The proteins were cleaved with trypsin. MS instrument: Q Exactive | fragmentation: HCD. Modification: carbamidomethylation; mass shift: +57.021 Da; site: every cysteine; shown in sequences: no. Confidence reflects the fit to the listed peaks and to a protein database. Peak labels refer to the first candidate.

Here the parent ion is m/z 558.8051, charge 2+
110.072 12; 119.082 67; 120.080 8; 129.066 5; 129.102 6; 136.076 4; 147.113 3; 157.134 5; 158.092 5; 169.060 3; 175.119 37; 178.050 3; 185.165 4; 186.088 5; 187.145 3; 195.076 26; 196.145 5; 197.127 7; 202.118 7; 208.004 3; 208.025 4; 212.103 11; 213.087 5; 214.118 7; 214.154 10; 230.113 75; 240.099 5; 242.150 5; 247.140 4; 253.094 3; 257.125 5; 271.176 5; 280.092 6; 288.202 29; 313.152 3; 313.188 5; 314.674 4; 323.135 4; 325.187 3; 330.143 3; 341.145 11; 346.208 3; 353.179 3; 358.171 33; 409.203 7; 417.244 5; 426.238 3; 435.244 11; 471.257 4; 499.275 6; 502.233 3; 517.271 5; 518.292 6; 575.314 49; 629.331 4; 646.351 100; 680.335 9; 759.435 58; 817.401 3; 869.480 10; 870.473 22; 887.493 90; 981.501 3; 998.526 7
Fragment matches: y1 at 175.12, y2 at 288.20, y3 at 417.24, y4 at 518.29, y5 at 575.31, y6 at 646.35, y7 at 759.44, y8 at 887.49, b2 at 230.11, b3 at 358.17, b4 at 471.26, y1-NH3 at 158.09, y2-NH3 at 271.18, y6-H2O++ at 314.67, y8-H2O at 869.48, y8-NH3 at 870.47, y8-H2O++ at 435.24, y9-NH3 at 998.53, y9-H2O++ at 499.28, b2-H2O at 212.10, b2-NH3 at 213.09, b3-NH3 at 341.15, a2 at 202.12, internal-AG at 129.07, internal-QI-CO at 214.15, internal-QI at 242.15, internal-QQ at 257.13, internal-QIA at 313.19
Possible identities:
  TQQIAGTELR [near certain]
Modified residues: none
Calculated mass: 1115.5935 Da
Precursor mass error: +1.9 ppm
Intensity explained: 71%
Cleavages seen: 8 of 9
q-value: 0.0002
Observed mass: 1115.596 Da
Residues whose order the peaks leave open: T1-Q2